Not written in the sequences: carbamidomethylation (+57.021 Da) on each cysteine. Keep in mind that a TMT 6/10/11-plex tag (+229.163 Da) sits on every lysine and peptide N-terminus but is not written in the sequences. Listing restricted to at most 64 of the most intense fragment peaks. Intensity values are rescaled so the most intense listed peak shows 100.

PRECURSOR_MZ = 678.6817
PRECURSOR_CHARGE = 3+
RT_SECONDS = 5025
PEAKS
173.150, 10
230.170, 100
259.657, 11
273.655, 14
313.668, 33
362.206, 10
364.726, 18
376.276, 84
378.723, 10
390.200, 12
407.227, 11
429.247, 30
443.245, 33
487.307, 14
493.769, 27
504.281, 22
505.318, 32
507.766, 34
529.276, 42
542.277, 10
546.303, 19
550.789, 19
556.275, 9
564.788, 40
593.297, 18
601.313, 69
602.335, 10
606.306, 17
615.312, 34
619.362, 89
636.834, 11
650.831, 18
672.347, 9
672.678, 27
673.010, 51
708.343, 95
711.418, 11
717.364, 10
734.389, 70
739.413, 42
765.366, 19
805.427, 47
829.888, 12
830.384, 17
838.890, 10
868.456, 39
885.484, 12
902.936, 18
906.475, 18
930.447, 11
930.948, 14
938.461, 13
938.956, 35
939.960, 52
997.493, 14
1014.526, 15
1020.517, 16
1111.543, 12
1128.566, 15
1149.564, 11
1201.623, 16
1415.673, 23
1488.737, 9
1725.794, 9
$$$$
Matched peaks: [(230.17, "tag ion"), (273.66, "b2++"), (313.67, "b3-NH3++"), (362.21, "a1+"), (376.28, "y1+"), (378.72, "b4++"), (390.20, "b1+"), (443.25, "b5++"), (487.31, "y2-H2O+"), (505.32, "y2+"), (507.77, "b6++"), (529.28, "b2-NH3+"), (546.30, "b2+"), (556.28, "b7-NH3++"), (564.79, "b7++"), (602.34, "y3-NH3+"), (606.31, "b8-H2O++"), (615.31, "b8++"), (619.36, "y3+"), (650.83, "b9++"), (672.68, "p-H2O+++"), (673.01, "p-NH3+++"), (708.34, "b10++"), (717.36, "y4-NH3+"), (734.39, "y4+"), (739.41, "b4-NH3+"), (765.37, "b11++"), (805.43, "y5+"), (829.89, "b12++"), (830.38, "b12++ isotope"), (868.46, "b5-NH3+"), (885.48, "b5+"), (906.48, "y6+"), (997.49, "b6-NH3+"), (1014.53, "b6+"), (1020.52, "y7+"), (1111.54, "b7-NH3+"), (1128.57, "b7+"), (1149.56, "y8+"), (1415.67, "b10+"), (1488.74, "y11+")]
Proposed sequence: CRPLEENTADNEK (99%)
Chemical formula: C78[13C]8H142N22[15N]2O30S
Theoretical neutral mass: 2033.0253 Da
Mass error: -1.0 ppm
Bonds covered: 11 of 12
Residues whose order the peaks leave open: P3-L4

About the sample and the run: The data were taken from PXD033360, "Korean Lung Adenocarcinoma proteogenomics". The sample was sourced from Homo sapiens. Sample details: material: lung tissue; clinical group: never-smoker lung adenocarcinoma without EGFR or ALK alteration; extract: tryptic peptides, high-pH reversed-phase fraction, global proteome; fraction: 10. Peptides were generated by digestion with trypsin. Mass spectrometer: Q Exactive. Fragmentation method: HCD.